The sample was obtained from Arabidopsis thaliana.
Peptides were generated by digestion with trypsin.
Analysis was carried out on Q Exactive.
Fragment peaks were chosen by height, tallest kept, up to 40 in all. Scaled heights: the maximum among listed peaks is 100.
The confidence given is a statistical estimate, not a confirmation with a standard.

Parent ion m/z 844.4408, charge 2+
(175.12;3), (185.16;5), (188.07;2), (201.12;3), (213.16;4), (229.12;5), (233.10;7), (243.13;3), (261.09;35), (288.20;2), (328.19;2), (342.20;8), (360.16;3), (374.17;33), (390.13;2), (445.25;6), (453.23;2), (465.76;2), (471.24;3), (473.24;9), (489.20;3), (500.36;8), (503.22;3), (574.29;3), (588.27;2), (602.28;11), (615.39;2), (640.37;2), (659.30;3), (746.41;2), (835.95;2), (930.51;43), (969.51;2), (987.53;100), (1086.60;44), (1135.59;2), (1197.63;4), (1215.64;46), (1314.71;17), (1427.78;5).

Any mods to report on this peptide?
No.

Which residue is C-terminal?
Arginine (R).

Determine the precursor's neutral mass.
1686.867 Da, i.e. (m/z − 1.00728) × 2.

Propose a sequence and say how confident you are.
1. MELVEVGPSMDLVIR (confidence 0.99)

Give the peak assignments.
987.53 y9+
1215.64 y11+
1086.60 y10+
930.51 y8+
261.09 b2+
374.17 b3+
1314.71 y12+
602.28 b5+
473.24 b4+
500.36 y4+
342.20 ELV internal
233.10 a2+
445.25 a4+
185.16 LV-CO internal
1427.78 y13+
229.12 VE internal
1197.63 y11-H2O+
213.16 LV internal
175.12 y1+
574.29 a5+
471.24 ELVE internal
243.13 EL internal
360.16 MDL internal
201.12 VE-CO internal
288.20 y2+
615.39 y5+
328.19 VEV internal
465.76 y8++
969.51 y9-H2O+
746.41 y6+

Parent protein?
Ribosome production factor 2 homolog (At3g23620, Q9LUG5), residues 216 to 230 (other genes whose proteins hold it: 1).